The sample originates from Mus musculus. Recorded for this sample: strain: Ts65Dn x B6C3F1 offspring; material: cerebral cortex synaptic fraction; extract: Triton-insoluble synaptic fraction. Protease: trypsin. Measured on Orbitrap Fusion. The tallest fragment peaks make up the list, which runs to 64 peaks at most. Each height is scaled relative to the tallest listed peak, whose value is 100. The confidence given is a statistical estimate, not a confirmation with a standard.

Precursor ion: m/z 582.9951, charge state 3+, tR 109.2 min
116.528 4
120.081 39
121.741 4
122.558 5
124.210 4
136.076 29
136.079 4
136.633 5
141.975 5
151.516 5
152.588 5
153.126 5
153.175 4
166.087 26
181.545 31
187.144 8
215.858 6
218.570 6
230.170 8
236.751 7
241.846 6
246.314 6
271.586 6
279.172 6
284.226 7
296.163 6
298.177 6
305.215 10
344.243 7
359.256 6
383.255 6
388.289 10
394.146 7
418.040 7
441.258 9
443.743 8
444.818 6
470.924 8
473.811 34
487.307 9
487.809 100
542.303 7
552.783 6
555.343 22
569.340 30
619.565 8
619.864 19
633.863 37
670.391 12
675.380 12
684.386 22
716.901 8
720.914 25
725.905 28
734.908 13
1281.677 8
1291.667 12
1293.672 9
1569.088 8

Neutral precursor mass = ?
1745.963 Da, obtained as 3 × (m/z − 1.00728).

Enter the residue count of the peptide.
The peptide has 12 residues.

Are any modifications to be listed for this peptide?
Yes, it is modified: a TMTpro tag on K6.

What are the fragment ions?
imm F at 120.081, imm Y at 136.076, y1 at 166.087, y2 at 279.172, intact tag at 305.215, b4 at 441.258, b6^2+ at 487.809, b5 at 542.303, b7^2+ at 569.340, b8^2+ at 633.863, b9-18^2+ at 675.380, b9^2+ at 684.386, b10-18^2+ at 725.905, b10^2+ at 734.908

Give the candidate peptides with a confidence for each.
RGINTK[TMTpro]YETTIF
Confidence: 99%